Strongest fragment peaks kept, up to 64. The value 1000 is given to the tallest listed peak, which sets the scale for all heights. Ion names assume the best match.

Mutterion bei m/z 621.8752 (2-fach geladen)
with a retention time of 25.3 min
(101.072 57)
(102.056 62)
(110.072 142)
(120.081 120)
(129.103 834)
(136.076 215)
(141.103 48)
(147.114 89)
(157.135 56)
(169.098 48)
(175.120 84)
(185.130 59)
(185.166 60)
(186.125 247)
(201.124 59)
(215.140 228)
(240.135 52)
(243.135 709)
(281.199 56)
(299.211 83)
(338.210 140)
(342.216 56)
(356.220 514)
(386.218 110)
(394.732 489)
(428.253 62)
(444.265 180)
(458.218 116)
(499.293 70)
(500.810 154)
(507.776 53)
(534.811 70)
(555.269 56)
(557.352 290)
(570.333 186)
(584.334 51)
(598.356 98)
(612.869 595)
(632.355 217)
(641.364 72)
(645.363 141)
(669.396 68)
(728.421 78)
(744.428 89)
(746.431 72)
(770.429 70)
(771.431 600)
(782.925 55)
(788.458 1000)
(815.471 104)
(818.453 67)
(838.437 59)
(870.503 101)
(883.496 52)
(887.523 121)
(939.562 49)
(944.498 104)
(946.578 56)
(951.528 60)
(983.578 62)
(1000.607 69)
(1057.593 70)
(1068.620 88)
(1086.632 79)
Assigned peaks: y1 (175.120) | y7 (788.458) | y7++ (394.732) | y8 (887.523) | y8++ (444.265) | y9 (1000.607) | y9++ (500.810) | y10++ (557.352) | b2 (243.135) | b3 (356.220) | b10 (1068.620) | b10++ (534.811) | y7-NH3 (771.431) | y7-NH3++ (386.218) | y8-NH3 (870.503) | y9-NH3 (983.578) | b3-H2O (338.210) | a1 (102.056) | a2 (215.140) | precursor-H2O++ (612.869) | Imm-F (120.081)
Top hit: ELLVPVFRGGR
ID confidence: confident, 99%
Error: +9.2 ppm
Share of listed intensity explained: 57%
Bonds covered: 5 of 10
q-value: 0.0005
Protein match: Nicotinate phosphoribosyltransferase (DEACI_0507, A0A8S0Y237)
Neutral mass: 1241.736 Da
Apparently also in the isolation window: GKIEAVGGKVEVG/2 at m/z 621.86, with b2 (186.125) | b3 (299.211) | b4 (428.253) | b5 (499.293) | b6 (598.356) | y7 (645.363) | y8 (744.428) | y9 (815.471) | b10 (939.562) | y11 (1057.593)

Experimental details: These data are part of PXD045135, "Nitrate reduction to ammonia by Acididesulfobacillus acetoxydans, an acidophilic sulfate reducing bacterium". The sample derives from Acididesulfobacillus acetoxydans. Sample details: strain: DSM 29876; material: cells; medium: anoxic basal medium with glycerol and yeast extract; time: mid-exponential phase; treatment: sulfate as electron acceptor (20 mM sulfate). Protein digestion was performed with trypsin. Note that the data were acquired on Orbitrap Exploris 480 with HCD fragmentation.